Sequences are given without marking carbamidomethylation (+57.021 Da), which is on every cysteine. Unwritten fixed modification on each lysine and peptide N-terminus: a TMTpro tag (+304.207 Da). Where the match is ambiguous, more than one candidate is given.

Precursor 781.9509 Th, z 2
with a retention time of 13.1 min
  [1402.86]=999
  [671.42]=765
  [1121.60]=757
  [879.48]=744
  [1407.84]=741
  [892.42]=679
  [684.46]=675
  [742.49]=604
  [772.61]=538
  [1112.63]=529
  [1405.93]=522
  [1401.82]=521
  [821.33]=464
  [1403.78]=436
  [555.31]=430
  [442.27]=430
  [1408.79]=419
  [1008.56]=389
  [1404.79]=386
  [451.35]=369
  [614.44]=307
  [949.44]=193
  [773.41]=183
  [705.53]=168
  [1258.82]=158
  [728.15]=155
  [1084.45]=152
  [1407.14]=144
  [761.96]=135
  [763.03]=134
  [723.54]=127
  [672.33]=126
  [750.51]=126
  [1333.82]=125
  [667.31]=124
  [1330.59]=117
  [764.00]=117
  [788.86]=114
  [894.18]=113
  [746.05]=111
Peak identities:
y1+ +K	451.35
y2+ +Y	614.44
y3+ +G	671.42
y4+ +A	742.49
y5+ +H	879.48
y6+ +E	1008.56
y7+ +L	1121.60
b1+ +H	442.27
b2+ +L	555.31
b3+ +E	684.46
b4+ +H	821.33
b5+ +A	892.42
b6+ +G	949.44
b7+ +Y	1112.63
prec-H2O++	772.61
y3+ M+1	672.33
Top hit: HLEHAGYK
Assignment confidence: high, 99%
Molecular formula: C59[13C]14H113N15[15N]4O18; Matched intensity: 56%; Residues whose order the peaks leave open: none

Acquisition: Origin (species): Mus musculus. Recorded for this sample: material: liver; mixed channels: liver from 8 mouse strains (129S1/SvImJ, A/J, C57BL/6J, CAST/EiJ, NOD/ShiLtJ, NZO/HlLtJ, PWK/PhJ, WSB/EiJ). The protease used was trypsin. Acquisition details: instrument Orbitrap Eclipse, fragmentation CID. Fragment masses are of low resolution, good to about 0.5 m/z.